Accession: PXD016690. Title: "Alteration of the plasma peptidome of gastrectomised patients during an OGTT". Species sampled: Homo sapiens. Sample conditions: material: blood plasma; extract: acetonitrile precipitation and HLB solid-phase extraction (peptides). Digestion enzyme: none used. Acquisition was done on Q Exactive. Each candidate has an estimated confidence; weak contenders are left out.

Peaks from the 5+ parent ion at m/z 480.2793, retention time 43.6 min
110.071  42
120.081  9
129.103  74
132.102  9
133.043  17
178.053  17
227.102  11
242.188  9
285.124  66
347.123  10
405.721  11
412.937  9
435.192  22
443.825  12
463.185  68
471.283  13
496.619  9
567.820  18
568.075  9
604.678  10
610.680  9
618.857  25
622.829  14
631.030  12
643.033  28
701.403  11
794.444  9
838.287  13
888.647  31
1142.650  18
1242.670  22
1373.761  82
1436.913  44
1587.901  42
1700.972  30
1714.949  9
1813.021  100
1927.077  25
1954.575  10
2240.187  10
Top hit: IKQTPELTLHEIVC(cam)PKKLHI [strong, 90%]
Modifications: carbamidomethylation on C14
Formula: C109H185N29O29S
Backbone bonds with an ion: 9 of 19
Protein: ADAM DEC1 (ADAMDEC1, O15204)
Location: 33-52
Measured neutral mass: 2396.360 Da
Order taken from the database: Q3-T4, T8-L9, E11-H19
Interpreted peaks: 110.071 [immonium H], 132.102 [y1], 133.043 [immonium C(cam)], 227.102 [int(PE)], 242.188 [b2], 471.283 [b4], 610.680 [y15³⁺], 618.857 [y10²⁺], 643.033 [y16³⁺], 794.444 [y13²⁺], 1142.650 [y19²⁺], 1373.761 [y11], 1587.901 [y13], 1700.972 [y14], 1813.021 [y15-NH3], 1927.077 [y16]